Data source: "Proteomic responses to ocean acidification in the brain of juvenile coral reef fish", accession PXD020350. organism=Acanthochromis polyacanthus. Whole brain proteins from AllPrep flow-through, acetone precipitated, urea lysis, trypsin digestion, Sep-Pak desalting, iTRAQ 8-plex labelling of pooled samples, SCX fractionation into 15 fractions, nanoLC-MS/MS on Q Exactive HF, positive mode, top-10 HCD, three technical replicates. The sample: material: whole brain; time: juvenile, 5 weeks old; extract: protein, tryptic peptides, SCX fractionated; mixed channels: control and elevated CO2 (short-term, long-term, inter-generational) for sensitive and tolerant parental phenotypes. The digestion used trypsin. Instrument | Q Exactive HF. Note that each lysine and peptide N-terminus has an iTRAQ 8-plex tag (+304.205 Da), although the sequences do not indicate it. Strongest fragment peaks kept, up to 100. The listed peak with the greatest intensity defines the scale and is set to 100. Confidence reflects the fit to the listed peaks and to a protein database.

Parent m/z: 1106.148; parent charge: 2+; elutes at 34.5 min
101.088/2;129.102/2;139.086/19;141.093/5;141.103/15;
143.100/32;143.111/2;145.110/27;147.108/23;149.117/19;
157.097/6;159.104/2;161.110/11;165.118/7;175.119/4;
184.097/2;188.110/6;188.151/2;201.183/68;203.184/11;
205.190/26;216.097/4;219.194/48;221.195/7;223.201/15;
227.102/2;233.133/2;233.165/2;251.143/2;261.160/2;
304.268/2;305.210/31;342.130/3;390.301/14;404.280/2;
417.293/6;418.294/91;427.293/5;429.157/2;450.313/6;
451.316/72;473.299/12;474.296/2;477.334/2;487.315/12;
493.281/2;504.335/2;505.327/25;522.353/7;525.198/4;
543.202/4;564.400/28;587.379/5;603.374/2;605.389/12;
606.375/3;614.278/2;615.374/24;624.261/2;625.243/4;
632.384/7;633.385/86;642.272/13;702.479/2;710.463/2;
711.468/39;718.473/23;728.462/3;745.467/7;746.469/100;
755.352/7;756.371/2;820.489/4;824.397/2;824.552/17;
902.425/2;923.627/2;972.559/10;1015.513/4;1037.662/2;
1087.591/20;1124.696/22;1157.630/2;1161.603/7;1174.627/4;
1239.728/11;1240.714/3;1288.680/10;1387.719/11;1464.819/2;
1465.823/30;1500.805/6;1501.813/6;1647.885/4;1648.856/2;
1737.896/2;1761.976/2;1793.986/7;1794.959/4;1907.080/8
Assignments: y_1 +K = 451.316; y_2 +L = 564.400; y_3 +F = 711.468; y_4 +I = 824.552; y_5 +V = 923.627; y_6 +N = 1037.662; y_7 +S = 1124.696; y_8 +N(deam) = 1239.728; y_10 +PE = 1465.823; y_13 +SQL = 1793.986; b_1 +L = 418.294; b_2 +S = 505.327; b_3 +Q = 633.385; b_4 +L = 746.469; b_6 +PE = 972.559; b_7 +N(deam) = 1087.591; b_8 +S = 1174.627; b_9 +N = 1288.680; b_10 +V = 1387.719; b_11 +I = 1500.805; b_12 +F = 1647.885; b_2-H2O = 487.315; b_3-H2O = 615.374; b_4-H2O = 728.462; a_1 = 390.301; a_2 = 477.334; a_3 = 605.389; a_4 = 718.473; int SQ = 216.097; int PE = 227.102; int IF-CO = 233.165; int IF = 261.160; int PEN(deam) = 342.130; int PEN(deam)S = 429.157; int PEN(deam)SN = 543.202; int PEN(deam)SNV = 642.272; intact tag = 305.210; b_11 isotope = 1501.813
Putative IDs:
* LSQLPEN(deam)SNVIFLK (very strong)
Molecular formula: C87[13C]14H167N23[15N]2O29 | Theoretical neutral mass: 2210.2772 Da | Matched intensity: 60% | Cleavages seen: 12 of 13 | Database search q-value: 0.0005 | Neutral mass: 2210.281 Da | Residues the ladder does not order: P5-E6